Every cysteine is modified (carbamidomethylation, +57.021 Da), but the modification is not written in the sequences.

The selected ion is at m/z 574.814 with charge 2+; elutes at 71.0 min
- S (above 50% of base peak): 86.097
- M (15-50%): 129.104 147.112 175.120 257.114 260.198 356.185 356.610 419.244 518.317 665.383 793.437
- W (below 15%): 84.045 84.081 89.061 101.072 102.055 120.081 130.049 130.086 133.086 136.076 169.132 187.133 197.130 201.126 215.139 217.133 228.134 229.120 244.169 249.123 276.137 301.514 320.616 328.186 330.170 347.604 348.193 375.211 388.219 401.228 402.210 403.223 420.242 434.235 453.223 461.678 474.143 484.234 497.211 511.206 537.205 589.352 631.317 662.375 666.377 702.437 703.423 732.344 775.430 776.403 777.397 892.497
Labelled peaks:
mz,ion
86.097,imm L/I
665.383,y5
793.437,y6
419.244,y3
356.185,b3
257.114,b2
518.317,y4
175.120,y1
402.210,y3-NH3
120.081,imm F
228.134,internal VQ
776.403,y6-NH3
229.120,a2
328.186,a3
892.497,y7
101.072,imm Q
631.317,b5
197.130,internal VP
84.045,imm Q-NH3
484.234,b4
276.137,internal QF
Peptide call: (+27.99)-DIVQFVPFR
ID confidence: 90%
Modified residues: formylation on the N-terminus
Share of listed intensity explained: 56%
Bond coverage: 6 of 8
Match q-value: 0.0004
Precursor neutral mass: 1147.613 Da
Order not fixed by the main ion series: D1-I2, P7-F8

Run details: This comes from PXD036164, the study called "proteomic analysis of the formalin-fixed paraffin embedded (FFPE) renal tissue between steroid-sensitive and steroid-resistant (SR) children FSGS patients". This one is from Homo sapiens. Experimental condition: material: kidney biopsy, formalin-fixed paraffin-embedded; clinical group: focal segmental glomerulosclerosis (children). Protease used: trypsin. Instrument: Q Exactive HF; fragmentation: HCD.